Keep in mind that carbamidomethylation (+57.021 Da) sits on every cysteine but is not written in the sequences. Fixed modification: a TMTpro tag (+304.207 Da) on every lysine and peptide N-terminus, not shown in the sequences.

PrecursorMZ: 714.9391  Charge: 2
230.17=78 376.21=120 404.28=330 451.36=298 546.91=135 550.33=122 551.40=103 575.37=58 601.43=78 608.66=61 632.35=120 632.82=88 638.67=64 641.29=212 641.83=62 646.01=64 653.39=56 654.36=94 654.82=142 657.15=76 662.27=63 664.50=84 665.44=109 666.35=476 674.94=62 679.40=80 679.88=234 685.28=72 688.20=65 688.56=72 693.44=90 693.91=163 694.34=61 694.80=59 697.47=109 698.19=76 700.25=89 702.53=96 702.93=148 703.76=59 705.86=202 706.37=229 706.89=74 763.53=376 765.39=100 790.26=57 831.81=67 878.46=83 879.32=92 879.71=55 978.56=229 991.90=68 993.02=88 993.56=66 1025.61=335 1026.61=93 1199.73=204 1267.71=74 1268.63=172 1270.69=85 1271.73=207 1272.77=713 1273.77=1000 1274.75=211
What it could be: {"VFDVNVK": "99%"}
PTMs: only the fixed ones
Elemental formula: C54[13C]14H111N11[15N]4O17
Theoretical neutral mass: 1427.8633 Da
Share of listed intensity explained: 31%
Backbone bonds with an ion: 6 of 6
Source protein: Alpha-1,2-mannosidase (KY5_6162c, A0A291QH95)
Taxon: Streptomyces formicae
Measured neutral mass: 1427.864 Da
Residues whose order the peaks leave open: none
Fragment assignments:
451.36: y1
550.33: y2
664.50: y3
763.53: y4
878.46: y5
1025.61: y6
404.28: b1
551.40: b2
666.35: b3
765.39: b4
978.56: b6
376.21: a1
705.86: p-H2O²⁺
1026.61: y6 iso1

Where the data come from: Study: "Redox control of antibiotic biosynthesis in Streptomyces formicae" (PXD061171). Sample species: Streptomyces formicae. The sample was digested using trypsin. Mass spectrometer: Orbitrap Eclipse. Fragmentation method: CID. MS2 resolution: low (0.5 m/z tolerance).